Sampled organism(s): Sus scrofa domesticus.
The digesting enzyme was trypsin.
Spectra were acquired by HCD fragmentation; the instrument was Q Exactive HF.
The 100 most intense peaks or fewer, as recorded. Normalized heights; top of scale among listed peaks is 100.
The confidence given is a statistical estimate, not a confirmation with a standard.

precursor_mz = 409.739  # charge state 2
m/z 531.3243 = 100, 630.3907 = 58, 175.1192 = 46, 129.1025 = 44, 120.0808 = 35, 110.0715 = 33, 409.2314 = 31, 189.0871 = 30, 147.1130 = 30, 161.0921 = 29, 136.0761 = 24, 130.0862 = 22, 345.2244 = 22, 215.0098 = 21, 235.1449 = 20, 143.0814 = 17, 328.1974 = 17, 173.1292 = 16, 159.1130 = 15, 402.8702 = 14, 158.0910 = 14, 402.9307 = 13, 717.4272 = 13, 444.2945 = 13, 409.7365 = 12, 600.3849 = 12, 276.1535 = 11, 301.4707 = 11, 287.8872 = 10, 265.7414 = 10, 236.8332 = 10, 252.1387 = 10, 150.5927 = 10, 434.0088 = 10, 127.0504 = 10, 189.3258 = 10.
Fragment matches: {"531.3243": "y5", "630.3907": "y6", "175.1192": "y1", "189.0871": "b2", "161.0921": "a2", "345.2244": "y3", "328.1974": "y3-17", "158.0910": "y1-17", "717.4272": "y7", "444.2945": "y4"}
Candidates, best first: {"TSVSVGLR": "confident, 99%"}
Elemental formula: C34H63N11O12
Theoretical neutral mass: 817.4658 Da
Backbone bonds with an ion: 6 of 7
Order taken from the database: G6-L7